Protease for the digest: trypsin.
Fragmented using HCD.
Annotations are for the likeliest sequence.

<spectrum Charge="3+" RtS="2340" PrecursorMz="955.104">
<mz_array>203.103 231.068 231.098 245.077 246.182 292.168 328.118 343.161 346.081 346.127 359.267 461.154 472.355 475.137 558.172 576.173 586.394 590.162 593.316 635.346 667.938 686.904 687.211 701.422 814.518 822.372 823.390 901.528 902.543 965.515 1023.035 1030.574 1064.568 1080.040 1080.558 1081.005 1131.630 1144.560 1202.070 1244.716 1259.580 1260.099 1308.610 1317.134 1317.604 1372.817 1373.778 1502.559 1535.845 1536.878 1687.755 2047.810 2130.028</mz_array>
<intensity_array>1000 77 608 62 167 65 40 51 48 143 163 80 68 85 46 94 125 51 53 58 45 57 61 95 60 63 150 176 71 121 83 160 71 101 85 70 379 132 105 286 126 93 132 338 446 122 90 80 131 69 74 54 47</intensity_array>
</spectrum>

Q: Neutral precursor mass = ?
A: Using (m/z − 1.00728) × 3, the mass is 2862.290 Da.

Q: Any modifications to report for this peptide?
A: No, none.

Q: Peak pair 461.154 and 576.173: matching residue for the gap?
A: That is a gap of 115.019, so it matches aspartate (D) (residue mass 115.027).

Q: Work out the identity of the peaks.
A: 246.182 y(2) +VK, 359.267 y(3) +L, 472.355 y(4) +I, 586.394 y(5) +N, 701.422 y(6) +D, 814.518 y(7) +I, 901.528 y(8) +S, 1030.574 y(9) +E, 1131.630 y(10) +T, 1244.716 y(11) +L, 1372.817 y(12) +K, 686.904 y(12)^2, 1535.845 y(13) +Y, 1080.040 y(18)^2, 1144.560 y(19)^2 +E, 1202.070 y(20)^2 +D, 1259.580 y(21)^2 +D, 231.098 b(2) +TE, 346.127 b(3) +D, 461.154 b(4) +D, 576.173 b(5) +D, 1308.610 y(22)-NH3^2, 328.118 b(3)-H2O, 558.172 b(5)-H2O, 687.211 b(6)-H2O, 203.103 a(2), 245.077 internal ED, 292.168 internal YK, 343.161 internal IDN

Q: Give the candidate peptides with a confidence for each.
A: TEDDDEDDYTEYKLTESIDNILVK - 99%

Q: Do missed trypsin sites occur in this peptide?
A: The count is 1, after K13.

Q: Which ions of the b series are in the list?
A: b2, b3, b4 and b5.

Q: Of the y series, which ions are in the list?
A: y2, y3, y4, y5, y6, y7, y8, y9, y10, y11, y12, y13, y18, y19, y20 and y21.

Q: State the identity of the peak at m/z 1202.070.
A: At m/z 1202.070: y(20)^2, corresponding to the last 20 residues (DEDDYTEYKLTESIDNILVK), charge 2+.